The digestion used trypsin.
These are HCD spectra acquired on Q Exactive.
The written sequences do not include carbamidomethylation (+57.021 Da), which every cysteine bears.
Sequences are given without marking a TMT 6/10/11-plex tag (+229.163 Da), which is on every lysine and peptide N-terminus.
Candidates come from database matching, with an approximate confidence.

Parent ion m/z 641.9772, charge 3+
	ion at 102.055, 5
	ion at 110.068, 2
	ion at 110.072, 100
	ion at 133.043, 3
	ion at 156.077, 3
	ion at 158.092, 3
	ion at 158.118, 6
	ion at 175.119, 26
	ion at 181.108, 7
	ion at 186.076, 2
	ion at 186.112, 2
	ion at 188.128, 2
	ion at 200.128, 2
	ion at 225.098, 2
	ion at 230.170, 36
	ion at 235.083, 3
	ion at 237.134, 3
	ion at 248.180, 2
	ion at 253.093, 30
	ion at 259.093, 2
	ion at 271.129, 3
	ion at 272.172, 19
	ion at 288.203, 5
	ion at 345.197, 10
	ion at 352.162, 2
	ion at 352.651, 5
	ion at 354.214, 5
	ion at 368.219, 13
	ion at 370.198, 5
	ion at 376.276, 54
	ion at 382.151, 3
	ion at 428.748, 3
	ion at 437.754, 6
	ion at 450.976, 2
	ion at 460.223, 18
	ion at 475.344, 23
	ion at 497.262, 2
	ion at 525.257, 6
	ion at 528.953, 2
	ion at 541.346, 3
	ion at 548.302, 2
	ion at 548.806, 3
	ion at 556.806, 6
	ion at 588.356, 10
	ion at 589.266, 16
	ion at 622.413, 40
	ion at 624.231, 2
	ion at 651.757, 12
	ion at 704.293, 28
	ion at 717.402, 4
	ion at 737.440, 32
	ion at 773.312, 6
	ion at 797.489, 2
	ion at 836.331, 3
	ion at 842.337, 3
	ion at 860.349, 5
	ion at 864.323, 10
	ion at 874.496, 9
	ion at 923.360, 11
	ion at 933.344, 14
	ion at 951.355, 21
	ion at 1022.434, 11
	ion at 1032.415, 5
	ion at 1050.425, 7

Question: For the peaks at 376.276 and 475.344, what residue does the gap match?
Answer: The gap amounts to 99.068; the matching residue is valine (V) at residue mass 99.068.

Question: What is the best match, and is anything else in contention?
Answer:
* DDEDCSVHDFVK (prob. 99%)

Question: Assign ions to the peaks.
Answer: 102.06 immonium E, 110.07 immonium H, 133.04 immonium C(cam), 225.10 int(HD-CO), 230.17 intact tag, 237.13 int(VH), 253.09 int(HD), 345.20 b_1, 352.16 int(VHD), 376.28 y_1, 428.75 y_5-H2O++, 437.75 y_5++, 460.22 b_2, 475.34 y_2, 589.27 b_3, 622.41 y_3, 651.76 b_9++, 704.29 b_4, 737.44 y_4, 836.33 a_5, 864.32 b_5, 874.50 y_5, 923.36 a_6, 933.34 b_6-H2O, 951.36 b_6, 1022.43 a_7, 1032.42 b_7-H2O, 1050.43 b_7